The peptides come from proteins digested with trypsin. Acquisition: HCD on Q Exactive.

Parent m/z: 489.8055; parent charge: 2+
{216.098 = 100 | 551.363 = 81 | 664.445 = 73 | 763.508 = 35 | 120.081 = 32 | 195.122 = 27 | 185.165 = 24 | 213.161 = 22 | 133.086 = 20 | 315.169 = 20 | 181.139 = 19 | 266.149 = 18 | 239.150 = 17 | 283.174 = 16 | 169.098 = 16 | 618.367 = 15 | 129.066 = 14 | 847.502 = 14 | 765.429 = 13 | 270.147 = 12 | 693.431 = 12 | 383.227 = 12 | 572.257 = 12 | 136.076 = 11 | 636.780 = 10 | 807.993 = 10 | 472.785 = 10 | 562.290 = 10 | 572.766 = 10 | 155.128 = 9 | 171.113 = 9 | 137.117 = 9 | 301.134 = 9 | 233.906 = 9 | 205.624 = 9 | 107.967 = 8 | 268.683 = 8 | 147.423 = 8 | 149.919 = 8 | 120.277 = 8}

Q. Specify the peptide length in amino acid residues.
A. A total of 9 residues.

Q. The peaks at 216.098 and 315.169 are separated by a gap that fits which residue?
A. Gap: 99.071 | Match: valine (V) | Residue mass: 99.068

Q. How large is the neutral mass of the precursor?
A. 977.596 Da, from (m/z − 1.00728) × 2.

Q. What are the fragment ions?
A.
181.139  y1 +R(+6.02)
551.363  y5
664.445  y6 +L
763.508  y7 +V
216.098  b2 +TN
315.169  b3 +V
171.113  int. LG
185.165  int. VL-28
213.161  int. VL

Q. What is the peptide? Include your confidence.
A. TNVLGSILR(+6.02)
Match probability: 98%
Close rivals: -